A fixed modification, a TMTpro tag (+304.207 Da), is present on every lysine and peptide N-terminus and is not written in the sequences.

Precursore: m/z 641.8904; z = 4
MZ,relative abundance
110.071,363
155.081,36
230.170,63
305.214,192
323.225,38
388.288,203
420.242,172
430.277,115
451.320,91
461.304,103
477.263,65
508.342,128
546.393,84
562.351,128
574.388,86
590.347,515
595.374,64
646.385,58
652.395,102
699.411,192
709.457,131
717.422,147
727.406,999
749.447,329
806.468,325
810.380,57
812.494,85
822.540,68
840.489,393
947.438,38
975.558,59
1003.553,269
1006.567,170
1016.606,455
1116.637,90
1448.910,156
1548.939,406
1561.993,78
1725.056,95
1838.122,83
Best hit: N(+0.98)GIHLYLKPLGPGSGK - secure
Mods: deamidation on N1 | Mass error: +0.7 ppm | Share of listed intensity explained: 84% | Bond coverage: 14 of 15 | Protein match: Cytochrome P450 4B1 (Cyp4b1, Q64462) | Organism: Mus musculus
Matched peaks:
727.41: b4
590.35: b3
1016.61: y8
1548.94: b8
840.49: b5
110.07: imm(H)
749.45: y5
806.47: y6
1003.55: b6
699.41: a4
305.21: whole tag
420.24: b1
1448.91: y9
709.46: int. YLK
508.34: y2
562.35: a3
652.40: y4
1725.06: y11
451.32: y1
1116.64: b7
812.49: a5
546.39: int. LK
1561.99: y10
822.54: int. LYLK
477.26: b2
595.37: y3
975.56: a6
155.08: int. GP

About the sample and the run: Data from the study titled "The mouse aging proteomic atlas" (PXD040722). Sample organism: Mus musculus. The sample: strain: C57BL/6J; genotype: wild type; mixed in run: ages 6, 15, 24 and 30 months. The digesting enzyme was trypsin. Measurements were performed with Orbitrap Fusion Lumos as the instrument.